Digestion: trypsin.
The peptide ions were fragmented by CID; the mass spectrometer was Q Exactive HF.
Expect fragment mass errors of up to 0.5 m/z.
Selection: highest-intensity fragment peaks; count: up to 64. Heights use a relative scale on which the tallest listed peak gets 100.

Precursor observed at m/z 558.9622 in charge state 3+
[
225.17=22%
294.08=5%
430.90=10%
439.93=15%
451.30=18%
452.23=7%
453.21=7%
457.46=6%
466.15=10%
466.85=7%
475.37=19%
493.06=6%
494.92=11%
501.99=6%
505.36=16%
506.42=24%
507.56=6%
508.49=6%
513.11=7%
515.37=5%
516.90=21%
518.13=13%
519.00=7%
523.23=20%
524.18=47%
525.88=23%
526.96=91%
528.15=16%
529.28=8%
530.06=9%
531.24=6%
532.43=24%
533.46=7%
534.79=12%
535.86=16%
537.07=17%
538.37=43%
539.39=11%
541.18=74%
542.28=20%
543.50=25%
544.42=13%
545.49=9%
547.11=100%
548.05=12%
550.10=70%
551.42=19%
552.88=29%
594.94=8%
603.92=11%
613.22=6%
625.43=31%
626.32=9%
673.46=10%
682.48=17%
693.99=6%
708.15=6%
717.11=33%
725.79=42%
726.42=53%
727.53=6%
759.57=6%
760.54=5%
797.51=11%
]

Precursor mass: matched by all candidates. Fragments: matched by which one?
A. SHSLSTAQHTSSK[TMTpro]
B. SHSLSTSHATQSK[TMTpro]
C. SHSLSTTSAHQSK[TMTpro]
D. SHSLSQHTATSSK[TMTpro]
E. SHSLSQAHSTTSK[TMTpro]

Answer: D
Ion matches (b and y): 10 for A, 8 for B, 8 for C, 13 for D and 9 for E.

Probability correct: 99%
Assignments: [(451.30, "y1"), (538.37, "y2"), (625.43, "y3"), (726.42, "y4"), (797.51, "y5"), (682.48, "y10++"), (725.79, "y11++"), (225.17, "b2"), (439.93, "b8++"), (475.37, "b9++"), (525.88, "b10++"), (430.90, "b8-H2O++"), (516.90, "b10-H2O++"), (603.92, "b12-H2O++"), (452.23, "y1 iso1"), (539.39, "y2 iso1"), (626.32, "y3 iso1"), (727.53, "y4 iso1")]